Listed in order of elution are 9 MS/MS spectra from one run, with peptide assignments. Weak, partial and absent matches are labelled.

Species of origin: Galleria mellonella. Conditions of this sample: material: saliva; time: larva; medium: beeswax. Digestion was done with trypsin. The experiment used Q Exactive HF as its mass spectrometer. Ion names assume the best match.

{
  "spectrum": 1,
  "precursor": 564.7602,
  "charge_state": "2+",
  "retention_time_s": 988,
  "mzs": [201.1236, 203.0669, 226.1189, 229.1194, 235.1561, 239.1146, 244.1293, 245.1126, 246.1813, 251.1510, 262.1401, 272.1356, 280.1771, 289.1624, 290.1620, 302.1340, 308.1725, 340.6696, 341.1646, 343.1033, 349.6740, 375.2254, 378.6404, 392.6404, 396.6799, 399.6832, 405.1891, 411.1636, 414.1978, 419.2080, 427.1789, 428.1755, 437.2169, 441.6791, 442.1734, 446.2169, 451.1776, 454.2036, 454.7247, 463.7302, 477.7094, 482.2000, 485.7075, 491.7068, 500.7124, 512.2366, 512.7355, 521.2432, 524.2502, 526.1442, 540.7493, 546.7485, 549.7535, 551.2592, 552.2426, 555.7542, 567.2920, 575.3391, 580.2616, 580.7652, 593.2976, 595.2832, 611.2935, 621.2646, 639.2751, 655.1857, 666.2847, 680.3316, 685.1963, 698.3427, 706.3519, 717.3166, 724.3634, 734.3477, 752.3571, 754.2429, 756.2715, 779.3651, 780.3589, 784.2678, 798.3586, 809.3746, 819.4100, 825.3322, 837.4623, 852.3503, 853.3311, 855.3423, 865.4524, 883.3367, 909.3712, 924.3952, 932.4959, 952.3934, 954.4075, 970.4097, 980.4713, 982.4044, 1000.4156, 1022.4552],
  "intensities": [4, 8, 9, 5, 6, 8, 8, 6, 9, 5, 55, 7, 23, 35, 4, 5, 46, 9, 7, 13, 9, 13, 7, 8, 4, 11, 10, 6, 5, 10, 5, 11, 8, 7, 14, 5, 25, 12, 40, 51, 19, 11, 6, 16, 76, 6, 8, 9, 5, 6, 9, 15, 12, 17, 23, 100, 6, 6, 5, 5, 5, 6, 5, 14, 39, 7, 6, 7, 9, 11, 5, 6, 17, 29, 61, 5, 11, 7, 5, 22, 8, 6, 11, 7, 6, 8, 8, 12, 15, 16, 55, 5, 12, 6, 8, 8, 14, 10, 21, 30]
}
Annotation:
246.1813 → y2 +VK
698.3427 → y6
349.6740 → y6^2
414.1978 → y7^2 +E
463.7302 → y8^2 +V
521.2432 → y9^2 +D
203.0669 → b2 +SD
302.1340 → b3 +V
685.1963 → b6 +ESE[Cation:Ca]
784.2678 → b7 +V
883.3367 → b8 +V
982.4044 → b9 +V
593.2976 → y5-18
680.3316 → y6-18
340.6696 → y6-18^2
341.1646 → y6-17^2
809.3746 → y7-18
405.1891 → y7-18^2
454.7247 → y8-18^2
512.2366 → y9-18^2
756.2715 → a7
855.3423 → a8
954.4075 → a9
555.7542 → prec-18^2
Top candidate: SDVESEVVVK, carrying a calcium ion in place of two protons (+37.947 Da) at an undetermined site
Match probability: 0.90
Neutral mass: 1127.506 Da

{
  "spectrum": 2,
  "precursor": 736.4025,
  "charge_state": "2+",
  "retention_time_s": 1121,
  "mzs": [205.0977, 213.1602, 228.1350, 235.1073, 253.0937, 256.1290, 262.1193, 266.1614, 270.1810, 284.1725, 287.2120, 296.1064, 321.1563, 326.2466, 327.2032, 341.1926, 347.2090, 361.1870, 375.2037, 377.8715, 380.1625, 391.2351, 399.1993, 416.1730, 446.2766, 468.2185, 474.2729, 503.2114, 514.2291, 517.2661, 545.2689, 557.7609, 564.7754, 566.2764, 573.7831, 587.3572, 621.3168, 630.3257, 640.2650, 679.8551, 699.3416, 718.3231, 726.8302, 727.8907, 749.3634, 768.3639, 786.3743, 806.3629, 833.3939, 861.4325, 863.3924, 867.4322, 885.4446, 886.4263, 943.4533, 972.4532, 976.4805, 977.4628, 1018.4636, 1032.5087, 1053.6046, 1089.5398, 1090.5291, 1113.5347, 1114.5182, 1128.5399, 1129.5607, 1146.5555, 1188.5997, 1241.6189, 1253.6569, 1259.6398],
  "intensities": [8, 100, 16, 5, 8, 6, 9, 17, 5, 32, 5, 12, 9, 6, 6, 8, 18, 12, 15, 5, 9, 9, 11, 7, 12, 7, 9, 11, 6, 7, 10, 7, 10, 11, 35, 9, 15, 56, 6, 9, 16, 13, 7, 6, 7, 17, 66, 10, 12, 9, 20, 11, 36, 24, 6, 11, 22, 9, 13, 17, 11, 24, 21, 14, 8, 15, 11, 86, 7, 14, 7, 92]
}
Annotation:
284.1725 → y2 +HK
399.1993 → y3 +D
514.2291 → y4 +D
699.3416 → y5 +K[Carbamidomethyl]
786.3743 → y6 +S
885.4446 → y7 +V
1032.5087 → y8 +F
1089.5398 → y9 +G
545.2689 → y9^2
1146.5555 → y10 +G
573.7831 → y10^2
1259.6398 → y11 +L
630.3257 → y11^2
679.8551 → y12^2 +V
213.1602 → b2 +IV
326.2466 → b3 +L
587.3572 → b6 +GGF
266.1614 → y2-18
768.3639 → y6-18
867.4322 → y7-18
1128.5399 → y10-18
564.7754 → y10-18^2
1241.6189 → y11-18
621.3168 → y11-18^2
727.8907 → prec-17^2
205.0977 → internal-GF
228.1350 → internal-LGG
253.0937 → internal-DH
262.1193 → internal-GGF
270.1810 → internal-VLG
327.2032 → internal-VLGG
361.1870 → internal-GGFV
375.2037 → internal-LGGF
503.2114 → internal-SK[Carbamidomethyl]DD
Top candidate: IVLGGFVSK[Carbamidomethyl]DDHK
Match probability: 0.70
Neutral mass: 1470.790 Da

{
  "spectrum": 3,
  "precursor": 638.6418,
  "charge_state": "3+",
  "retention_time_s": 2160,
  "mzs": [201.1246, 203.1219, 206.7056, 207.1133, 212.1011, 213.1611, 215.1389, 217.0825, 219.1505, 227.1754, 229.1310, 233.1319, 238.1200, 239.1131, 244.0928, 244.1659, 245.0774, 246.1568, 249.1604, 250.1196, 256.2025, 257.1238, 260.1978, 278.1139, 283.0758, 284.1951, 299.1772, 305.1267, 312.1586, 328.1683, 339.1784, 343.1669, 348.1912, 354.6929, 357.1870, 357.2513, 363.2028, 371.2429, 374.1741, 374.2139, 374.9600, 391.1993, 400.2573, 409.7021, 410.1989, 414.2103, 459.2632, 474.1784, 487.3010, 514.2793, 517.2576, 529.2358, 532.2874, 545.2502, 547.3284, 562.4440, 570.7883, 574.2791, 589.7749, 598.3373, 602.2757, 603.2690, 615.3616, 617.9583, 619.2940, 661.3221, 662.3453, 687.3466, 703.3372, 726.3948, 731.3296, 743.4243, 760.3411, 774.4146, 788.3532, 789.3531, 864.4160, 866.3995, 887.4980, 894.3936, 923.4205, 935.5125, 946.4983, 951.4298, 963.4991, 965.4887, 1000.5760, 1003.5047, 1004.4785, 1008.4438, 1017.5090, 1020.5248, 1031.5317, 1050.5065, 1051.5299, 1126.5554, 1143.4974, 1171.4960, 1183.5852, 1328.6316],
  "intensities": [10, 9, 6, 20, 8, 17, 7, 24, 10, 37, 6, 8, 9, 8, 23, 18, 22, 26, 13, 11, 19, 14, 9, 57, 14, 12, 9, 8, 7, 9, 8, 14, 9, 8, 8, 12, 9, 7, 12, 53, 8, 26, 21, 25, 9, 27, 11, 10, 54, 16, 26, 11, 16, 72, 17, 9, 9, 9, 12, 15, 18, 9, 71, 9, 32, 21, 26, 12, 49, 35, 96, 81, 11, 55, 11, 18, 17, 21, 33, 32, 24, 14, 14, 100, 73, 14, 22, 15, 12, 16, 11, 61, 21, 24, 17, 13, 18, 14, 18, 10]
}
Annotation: none
Top candidate: not identified
Neutral mass: 1912.904 Da

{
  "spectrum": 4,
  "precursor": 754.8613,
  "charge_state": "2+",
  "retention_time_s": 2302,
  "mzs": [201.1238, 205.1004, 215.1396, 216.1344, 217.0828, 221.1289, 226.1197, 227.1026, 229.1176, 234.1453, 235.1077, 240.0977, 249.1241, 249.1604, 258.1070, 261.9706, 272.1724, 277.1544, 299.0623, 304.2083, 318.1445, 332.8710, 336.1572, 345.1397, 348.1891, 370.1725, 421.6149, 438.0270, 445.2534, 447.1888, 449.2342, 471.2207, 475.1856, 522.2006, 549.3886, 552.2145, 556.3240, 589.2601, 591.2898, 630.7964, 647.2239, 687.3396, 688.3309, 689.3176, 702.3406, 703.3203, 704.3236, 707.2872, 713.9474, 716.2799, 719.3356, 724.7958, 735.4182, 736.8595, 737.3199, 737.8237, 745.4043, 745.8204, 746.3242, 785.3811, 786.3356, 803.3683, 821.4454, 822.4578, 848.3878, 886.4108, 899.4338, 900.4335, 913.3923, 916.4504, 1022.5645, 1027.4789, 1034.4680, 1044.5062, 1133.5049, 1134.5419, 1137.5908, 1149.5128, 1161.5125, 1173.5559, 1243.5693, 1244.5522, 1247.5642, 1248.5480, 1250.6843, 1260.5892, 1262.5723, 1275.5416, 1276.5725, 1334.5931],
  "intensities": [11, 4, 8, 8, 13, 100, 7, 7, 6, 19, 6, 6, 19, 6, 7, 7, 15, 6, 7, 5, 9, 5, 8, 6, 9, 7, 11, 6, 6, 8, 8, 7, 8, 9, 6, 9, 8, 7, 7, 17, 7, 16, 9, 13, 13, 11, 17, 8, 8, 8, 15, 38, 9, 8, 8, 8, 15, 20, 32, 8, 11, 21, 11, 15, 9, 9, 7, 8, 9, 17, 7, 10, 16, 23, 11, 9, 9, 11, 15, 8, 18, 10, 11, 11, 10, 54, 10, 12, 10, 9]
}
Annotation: none
Top candidate: unidentified
Neutral mass: 1507.708 Da

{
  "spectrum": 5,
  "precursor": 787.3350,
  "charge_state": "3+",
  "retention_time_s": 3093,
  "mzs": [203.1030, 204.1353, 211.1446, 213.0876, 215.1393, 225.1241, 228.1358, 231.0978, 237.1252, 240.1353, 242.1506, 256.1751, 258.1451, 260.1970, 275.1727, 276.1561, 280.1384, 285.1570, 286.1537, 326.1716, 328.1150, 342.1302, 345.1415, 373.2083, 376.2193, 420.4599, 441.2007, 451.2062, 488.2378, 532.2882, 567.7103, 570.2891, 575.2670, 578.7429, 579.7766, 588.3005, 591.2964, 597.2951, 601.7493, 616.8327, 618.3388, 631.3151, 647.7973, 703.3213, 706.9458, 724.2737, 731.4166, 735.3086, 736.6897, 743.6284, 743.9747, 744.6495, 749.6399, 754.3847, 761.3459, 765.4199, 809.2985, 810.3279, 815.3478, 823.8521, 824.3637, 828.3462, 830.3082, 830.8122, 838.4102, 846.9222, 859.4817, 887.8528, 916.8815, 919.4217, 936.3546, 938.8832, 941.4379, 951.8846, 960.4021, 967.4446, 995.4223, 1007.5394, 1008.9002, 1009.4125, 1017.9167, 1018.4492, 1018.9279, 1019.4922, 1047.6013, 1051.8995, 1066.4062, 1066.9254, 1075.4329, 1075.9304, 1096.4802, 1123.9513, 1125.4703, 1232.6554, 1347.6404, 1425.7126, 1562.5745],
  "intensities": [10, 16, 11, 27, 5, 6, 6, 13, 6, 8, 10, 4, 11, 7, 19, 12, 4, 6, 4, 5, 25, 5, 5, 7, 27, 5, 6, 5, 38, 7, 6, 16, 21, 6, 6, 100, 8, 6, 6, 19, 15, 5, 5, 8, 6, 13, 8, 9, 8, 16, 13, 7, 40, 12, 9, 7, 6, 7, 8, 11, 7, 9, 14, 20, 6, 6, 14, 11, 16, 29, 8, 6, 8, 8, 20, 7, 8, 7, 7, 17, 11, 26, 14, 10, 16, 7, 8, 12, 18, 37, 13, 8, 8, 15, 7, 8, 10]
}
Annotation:
204.1353 → y2 +GK
275.1727 → y3 +A
376.2193 → y4 +T
588.3005 → y6 +PD
703.3213 → y7 +D
567.7103 → y10^2 +TYE[Cation:Ca]
823.8521 → y15^2
916.8815 → y17^2 +GE
960.4021 → y18^2 +S
1017.9167 → y19^2 +D
1075.4329 → y20^2 +D
1123.9513 → y21^2 +P
749.6399 → y21^3
211.1446 → b2 +LP
326.1716 → b3 +D
441.2007 → b4 +D
828.3462 → b9
941.4379 → b10 +L
258.1451 → y3-17
237.1252 → y5-18^2
570.2891 → y6-18
815.3478 → y15-17^2
951.8846 → y18-17^2
1008.9002 → y19-18^2
1009.4125 → y19-17^2
1066.4062 → y20-18^2
1066.9254 → y20-17^2
810.3279 → b9-18
228.1358 → internal-GGL
328.1150 → internal-PDD
345.1415 → internal-DTAG
1075.9304 → y20^2 M+1
Top candidate: LPDDSGEGGLWVTYEDPDTAGK + a calcium ion in place of two protons (+37.947 Da) (site open)
Match probability: 0.90
Neutral mass: 2358.983 Da

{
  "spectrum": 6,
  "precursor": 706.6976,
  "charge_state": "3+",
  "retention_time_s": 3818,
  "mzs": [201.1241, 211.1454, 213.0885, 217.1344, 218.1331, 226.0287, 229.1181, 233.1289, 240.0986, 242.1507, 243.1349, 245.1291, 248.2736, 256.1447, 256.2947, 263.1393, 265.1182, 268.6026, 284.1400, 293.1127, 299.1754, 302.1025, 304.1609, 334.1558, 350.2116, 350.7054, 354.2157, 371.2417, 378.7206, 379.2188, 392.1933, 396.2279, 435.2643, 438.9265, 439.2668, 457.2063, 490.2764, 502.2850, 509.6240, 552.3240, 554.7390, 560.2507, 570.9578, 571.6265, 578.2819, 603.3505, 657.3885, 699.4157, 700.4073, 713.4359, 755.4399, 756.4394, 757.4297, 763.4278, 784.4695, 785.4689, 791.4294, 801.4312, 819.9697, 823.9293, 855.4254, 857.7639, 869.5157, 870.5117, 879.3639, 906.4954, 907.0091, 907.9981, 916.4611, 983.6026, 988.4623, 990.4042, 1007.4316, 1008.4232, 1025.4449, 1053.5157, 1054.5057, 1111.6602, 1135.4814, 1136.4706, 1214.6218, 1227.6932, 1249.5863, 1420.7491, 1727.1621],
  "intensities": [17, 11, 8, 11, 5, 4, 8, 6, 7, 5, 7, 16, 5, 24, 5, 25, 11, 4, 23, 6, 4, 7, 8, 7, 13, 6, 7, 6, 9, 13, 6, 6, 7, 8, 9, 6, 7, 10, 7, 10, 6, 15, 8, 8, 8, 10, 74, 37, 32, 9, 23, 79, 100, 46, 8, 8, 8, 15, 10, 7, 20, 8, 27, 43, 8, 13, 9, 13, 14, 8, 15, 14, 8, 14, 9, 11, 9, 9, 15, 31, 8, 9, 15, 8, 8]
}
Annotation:
304.1609 → y2 +ER
603.3505 → y4 +LK[Carboxymethyl]
700.4073 → y5 +P
350.7054 → y5^2
757.4297 → y6 +G
379.2188 → y6^2
870.5117 → y7 +I
983.6026 → y8 +L
1111.6602 → y9 +Q
245.1291 → b2 +FP
392.1933 → b3 +F
578.2819 → b4 +W
1007.4316 → b8
1135.4814 → b9 +Q
855.4254 → y14-17^2
990.4042 → b8-17
217.1344 → a2
560.2507 → internal-PFWE
Top candidate: FPFWENGEQLIGPLK[Carboxymethyl]ER
Match probability: 0.70
Neutral mass: 2117.071 Da

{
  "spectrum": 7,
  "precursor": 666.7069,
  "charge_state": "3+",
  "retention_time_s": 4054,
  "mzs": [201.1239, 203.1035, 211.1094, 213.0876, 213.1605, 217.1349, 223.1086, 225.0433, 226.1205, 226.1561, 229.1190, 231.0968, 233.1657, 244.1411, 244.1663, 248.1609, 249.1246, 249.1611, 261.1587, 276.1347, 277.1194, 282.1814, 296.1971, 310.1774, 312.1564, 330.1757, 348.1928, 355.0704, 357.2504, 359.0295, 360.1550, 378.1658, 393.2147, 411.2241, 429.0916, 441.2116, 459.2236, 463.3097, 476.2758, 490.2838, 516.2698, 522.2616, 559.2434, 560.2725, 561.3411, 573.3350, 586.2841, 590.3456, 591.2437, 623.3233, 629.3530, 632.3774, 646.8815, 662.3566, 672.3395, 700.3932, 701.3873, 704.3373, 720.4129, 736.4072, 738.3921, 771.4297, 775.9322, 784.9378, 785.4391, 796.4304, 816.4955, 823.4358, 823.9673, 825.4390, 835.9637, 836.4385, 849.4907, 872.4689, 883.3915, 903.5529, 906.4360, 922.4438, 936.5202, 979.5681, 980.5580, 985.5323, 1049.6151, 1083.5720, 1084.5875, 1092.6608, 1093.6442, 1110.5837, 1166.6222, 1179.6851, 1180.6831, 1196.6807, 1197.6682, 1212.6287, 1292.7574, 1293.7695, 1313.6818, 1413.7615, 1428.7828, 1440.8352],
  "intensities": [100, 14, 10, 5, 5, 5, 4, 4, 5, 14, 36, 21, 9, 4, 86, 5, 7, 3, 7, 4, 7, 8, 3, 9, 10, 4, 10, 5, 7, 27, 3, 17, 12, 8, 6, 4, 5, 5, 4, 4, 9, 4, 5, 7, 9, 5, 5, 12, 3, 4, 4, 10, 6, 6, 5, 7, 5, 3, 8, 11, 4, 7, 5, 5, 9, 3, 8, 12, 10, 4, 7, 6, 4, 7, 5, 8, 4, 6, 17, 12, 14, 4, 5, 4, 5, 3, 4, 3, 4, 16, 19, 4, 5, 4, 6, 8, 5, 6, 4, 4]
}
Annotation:
244.1663 → y2 +PK
357.2504 → y3 +I
561.3411 → y5 +GF
632.3774 → y6 +A
980.5580 → y8 +YK[Carbamidomethyl]
1093.6442 → y9 +L
1180.6831 → y10 +S
1293.7695 → y11 +L
1440.8352 → y12 +F
785.4391 → y13^2 +E
835.9637 → y14^2 +T
229.1190 → b2 +EV
226.1561 → y2-18
211.1094 → b2-18
310.1774 → b3-18
411.2241 → b4-18
201.1239 → a2
276.1347 → internal-AGF
348.1928 → internal-FLS
360.1550 → internal-TEF-18
378.1658 → internal-TEF
Top candidate: EVVTEFLSLYK[Carbamidomethyl]AGFIPK
Match probability: 0.75
Neutral mass: 1997.099 Da

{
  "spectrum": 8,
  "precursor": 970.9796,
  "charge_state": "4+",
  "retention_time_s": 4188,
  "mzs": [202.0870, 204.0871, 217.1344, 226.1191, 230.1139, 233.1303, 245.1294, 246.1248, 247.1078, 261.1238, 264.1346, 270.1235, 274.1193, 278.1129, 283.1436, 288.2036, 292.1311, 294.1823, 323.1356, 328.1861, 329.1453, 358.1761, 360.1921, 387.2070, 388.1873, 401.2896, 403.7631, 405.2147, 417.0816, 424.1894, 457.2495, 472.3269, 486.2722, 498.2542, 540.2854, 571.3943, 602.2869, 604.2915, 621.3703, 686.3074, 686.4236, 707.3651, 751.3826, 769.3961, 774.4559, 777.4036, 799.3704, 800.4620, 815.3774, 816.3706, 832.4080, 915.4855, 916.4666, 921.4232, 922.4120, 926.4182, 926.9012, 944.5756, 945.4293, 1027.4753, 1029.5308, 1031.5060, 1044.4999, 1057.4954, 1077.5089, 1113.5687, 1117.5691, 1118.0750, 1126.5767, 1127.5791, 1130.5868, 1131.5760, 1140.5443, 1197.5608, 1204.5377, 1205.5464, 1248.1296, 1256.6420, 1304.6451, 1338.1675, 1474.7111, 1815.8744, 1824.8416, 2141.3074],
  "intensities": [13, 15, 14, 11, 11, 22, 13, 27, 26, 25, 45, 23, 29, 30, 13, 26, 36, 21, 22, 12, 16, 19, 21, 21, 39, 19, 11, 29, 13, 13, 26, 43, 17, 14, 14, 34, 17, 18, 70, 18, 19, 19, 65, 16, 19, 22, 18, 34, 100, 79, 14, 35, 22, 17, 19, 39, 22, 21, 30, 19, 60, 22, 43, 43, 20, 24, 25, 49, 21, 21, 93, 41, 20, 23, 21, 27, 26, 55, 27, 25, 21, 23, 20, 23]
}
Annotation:
288.2036 → y2 +LR
401.2896 → y3 +I
472.3269 → y4 +A
571.3943 → y5 +V
686.4236 → y6 +D
800.4620 → y7 +N
915.4855 → y8 +D
1029.5308 → y9 +N
1130.5868 → y10 +T
1824.8416 → y16
945.4293 → b11
1044.4999 → b12 +V
1113.5687 → y10-17
226.1191 → b3-18
1027.4753 → b12-17
329.1453 → internal-NDV
Top candidate: VGSTNAN[Deamidated]SGGVVYNVASIINHGSYNSWTNDNDVAILR with an M+1 precursor
Match probability: 0.55
Alternatives: VGSTN[Deamidated]ANSGGVVYNVASIINHGSYNSWTNDNDVAILR with an M+1 precursor 0.30; VGSTNANSGGVVYNVASIINHGSYNSWTNDNDVAILR with an M+2 precursor 0.05
Neutral mass: 3879.889 Da (M+1 peak)

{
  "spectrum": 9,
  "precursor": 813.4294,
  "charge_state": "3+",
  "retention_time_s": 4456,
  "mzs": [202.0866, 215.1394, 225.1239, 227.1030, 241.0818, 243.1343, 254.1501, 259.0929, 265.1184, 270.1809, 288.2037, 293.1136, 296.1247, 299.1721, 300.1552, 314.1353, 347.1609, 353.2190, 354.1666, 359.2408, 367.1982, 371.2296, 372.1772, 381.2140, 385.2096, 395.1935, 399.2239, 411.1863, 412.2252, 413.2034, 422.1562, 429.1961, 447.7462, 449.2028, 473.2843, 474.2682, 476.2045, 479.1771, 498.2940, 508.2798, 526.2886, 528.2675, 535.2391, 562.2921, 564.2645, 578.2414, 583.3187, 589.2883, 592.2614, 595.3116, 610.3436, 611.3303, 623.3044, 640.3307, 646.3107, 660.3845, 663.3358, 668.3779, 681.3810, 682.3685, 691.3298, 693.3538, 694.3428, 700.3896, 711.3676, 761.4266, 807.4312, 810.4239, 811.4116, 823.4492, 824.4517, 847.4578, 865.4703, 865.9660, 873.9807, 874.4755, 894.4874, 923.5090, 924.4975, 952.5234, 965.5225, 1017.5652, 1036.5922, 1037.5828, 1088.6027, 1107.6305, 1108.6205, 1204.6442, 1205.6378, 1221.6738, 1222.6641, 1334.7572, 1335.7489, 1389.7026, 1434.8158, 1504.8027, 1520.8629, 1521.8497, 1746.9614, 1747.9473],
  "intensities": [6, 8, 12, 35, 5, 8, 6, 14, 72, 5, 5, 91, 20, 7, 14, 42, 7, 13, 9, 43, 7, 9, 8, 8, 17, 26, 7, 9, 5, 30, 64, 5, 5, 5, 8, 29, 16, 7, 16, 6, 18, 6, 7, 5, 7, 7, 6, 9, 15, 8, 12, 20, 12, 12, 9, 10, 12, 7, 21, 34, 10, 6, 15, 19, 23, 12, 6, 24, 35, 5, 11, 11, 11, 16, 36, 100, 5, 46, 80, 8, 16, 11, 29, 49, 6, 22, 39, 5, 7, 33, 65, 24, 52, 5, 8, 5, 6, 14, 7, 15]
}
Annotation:
288.2037 → y2 +IR
359.2408 → y3 +A
474.2682 → y4 +N[Deamidated]
611.3303 → y5 +H
682.3685 → y6 +A
811.4116 → y7 +E
924.4975 → y8 +L
1037.5828 → y9 +I
1108.6205 → y10 +A
1222.6641 → y11 +N
1335.7489 → y12 +L
668.3779 → y12^2
1434.8158 → y13 +V
1521.8497 → y14 +S
761.4266 → y14^2
1747.9473 → y16 +PE
874.4755 → y16^2
952.5234 → y18^2 +GV
293.1136 → b2 +YE
422.1562 → b3 +E
535.2391 → b4 +L
592.2614 → b5 +G
691.3298 → b6 +V
1204.6442 → y11-18
1205.6378 → y11-17
865.4703 → y16-18^2
865.9660 → y16-17^2
265.1184 → a2
663.3358 → a6
807.4312 → prec-18^3
215.1394 → internal-EL-28
225.1239 → internal-EL-18
227.1030 → internal-PE
241.0818 → internal-EE-18
243.1343 → internal-EL
254.1501 → internal-GVP
259.0929 → internal-EE
270.1809 → internal-LGV
296.1247 → internal-PES-18
299.1721 → internal-LNA
300.1552 → internal-ELG
314.1353 → internal-PES
354.1666 → internal-EEL-18
372.1772 → internal-EEL
399.2239 → internal-ELGV
413.2034 → internal-VPES
526.2886 → internal-PESVL
640.3307 → internal-PESVLN
Top candidate: YEELGVPESVLNAILEAHN[Deamidated]AIR
Match probability: 0.98
Elemental formula: C108H172N28O36 | Calculated monoisotopic mass: 2437.2489 Da | Neutral mass: 2437.266 Da | Stretches of unproven order: Y1-E2, P7-E8, I21-R22